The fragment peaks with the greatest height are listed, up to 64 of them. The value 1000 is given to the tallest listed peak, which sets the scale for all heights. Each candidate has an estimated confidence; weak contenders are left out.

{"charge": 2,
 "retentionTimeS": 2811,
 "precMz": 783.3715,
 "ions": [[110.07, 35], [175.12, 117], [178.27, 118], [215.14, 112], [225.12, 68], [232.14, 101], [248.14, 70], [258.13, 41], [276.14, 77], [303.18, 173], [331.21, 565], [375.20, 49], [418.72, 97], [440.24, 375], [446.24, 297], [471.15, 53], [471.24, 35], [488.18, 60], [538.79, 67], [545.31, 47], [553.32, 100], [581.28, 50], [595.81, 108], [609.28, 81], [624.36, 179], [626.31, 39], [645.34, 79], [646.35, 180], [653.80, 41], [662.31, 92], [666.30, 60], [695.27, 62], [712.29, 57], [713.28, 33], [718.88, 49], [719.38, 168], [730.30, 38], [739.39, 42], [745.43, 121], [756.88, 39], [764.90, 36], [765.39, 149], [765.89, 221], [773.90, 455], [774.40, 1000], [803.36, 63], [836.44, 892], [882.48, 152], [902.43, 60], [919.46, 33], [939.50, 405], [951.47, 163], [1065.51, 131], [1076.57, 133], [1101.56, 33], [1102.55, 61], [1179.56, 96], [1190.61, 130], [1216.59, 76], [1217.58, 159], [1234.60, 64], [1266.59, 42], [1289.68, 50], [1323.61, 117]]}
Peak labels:
175.12,y1
232.14,y2
303.18,y3
440.24,y4
553.32,y5
624.36,y6
739.39,y7
836.44,y8
418.72,y8++
951.47,y9
1065.51,y10
1179.56,y11
1266.59,y12
1323.61,y13
662.31,y13++
730.30,b7
653.80,y13-NH3++
225.12,b2-H2O
712.29,b7-H2O
713.28,b7-NH3
215.14,a2
110.07,H immonium
Rank 1: ELGSNNDPDAIHAGR
Probability: 99%
Modifications: none | Calculated monoisotopic mass: 1564.7230 Da | Cleavages seen: 13 of 14 | Source protein: Aminopeptidase N (pepN, Q2KAN3) | Location: 637-651 | Protein's organism: Rhizobium etli | Measured neutral mass: 1564.728 Da | Order not fixed by the main ion series: E1-L2

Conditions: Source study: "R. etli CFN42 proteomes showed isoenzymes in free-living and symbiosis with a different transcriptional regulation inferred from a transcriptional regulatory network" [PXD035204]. Biological source: Rhizobium etli CFN 42. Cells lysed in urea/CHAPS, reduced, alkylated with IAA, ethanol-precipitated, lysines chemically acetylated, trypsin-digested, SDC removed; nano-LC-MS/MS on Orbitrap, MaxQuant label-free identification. Sample conditions: strain: CFN42; material: bacteroids from root nodules; setting: symbiosis with Phaseolus vulgaris; time: 18 days post-inoculation. The protease here was trypsin. Note that the data were acquired on LTQ with HCD fragmentation.